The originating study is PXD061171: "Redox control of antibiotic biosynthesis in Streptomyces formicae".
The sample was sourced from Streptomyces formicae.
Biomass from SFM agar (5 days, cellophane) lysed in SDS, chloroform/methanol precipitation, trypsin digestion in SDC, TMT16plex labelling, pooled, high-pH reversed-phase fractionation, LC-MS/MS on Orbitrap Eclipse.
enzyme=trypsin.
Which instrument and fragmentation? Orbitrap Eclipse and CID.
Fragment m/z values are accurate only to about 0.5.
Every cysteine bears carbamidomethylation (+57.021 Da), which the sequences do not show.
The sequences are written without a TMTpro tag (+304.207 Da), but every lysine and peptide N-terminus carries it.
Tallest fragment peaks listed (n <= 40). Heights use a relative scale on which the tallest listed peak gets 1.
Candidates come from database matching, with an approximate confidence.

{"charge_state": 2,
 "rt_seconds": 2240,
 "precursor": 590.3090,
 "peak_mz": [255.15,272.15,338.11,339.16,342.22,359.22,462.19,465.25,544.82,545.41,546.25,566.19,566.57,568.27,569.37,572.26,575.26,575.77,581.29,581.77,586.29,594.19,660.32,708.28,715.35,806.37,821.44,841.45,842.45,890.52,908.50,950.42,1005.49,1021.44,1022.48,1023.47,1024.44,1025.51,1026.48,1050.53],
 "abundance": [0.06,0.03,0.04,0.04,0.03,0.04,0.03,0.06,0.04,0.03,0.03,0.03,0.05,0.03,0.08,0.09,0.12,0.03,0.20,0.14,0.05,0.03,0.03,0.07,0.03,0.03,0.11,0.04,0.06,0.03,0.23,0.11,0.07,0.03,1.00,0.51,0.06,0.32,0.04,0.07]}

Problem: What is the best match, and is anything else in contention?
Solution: {"CENISPR": "very strong"}

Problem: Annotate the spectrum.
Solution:
y2: 272.15
y3: 359.22
y5: 586.29
y6: 715.35
b1: 465.25
b2: 594.19
b3: 708.28
b4: 821.44
b5: 908.50
b6: 1005.49
y2-NH3: 255.15
y3-NH3: 342.22
y5-H2O: 568.27
y5-NH3: 569.37
b5-H2O: 890.52
precursor-H2O²⁺: 581.29

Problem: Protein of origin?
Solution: Uncharacterized protein (KY5_1257, A0A291Q445), residues 202 to 208.

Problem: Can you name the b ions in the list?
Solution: b1, b2, b3, b4, b5 and b6.